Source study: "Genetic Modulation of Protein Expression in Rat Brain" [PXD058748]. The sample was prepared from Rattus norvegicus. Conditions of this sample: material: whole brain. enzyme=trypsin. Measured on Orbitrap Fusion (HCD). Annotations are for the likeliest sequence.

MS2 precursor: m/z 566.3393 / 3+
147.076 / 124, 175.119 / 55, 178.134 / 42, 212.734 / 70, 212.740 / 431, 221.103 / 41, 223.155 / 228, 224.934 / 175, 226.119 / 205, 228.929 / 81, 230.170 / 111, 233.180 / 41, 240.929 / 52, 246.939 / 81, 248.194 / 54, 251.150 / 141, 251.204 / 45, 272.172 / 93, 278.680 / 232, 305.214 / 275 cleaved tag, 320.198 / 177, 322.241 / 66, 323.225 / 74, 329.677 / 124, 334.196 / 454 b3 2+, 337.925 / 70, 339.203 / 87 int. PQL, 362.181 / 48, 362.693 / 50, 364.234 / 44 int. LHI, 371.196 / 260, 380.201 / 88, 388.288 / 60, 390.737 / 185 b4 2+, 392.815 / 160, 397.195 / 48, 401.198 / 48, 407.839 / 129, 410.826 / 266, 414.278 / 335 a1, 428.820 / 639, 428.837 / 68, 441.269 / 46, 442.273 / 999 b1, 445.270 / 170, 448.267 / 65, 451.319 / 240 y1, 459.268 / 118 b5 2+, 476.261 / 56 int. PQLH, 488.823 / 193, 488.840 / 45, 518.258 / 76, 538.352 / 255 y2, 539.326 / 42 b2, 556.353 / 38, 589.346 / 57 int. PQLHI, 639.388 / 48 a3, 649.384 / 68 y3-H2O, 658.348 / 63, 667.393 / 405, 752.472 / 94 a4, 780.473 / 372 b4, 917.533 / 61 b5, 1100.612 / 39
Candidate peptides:
1) (+304.21)-HPQLHIESK(+304.21), probability 99%
Calculated mass: 1695.9917 Da
Intensity explained: 39%
Observed mass: 1695.996 Da
Order not shown by the fragments: I6-E7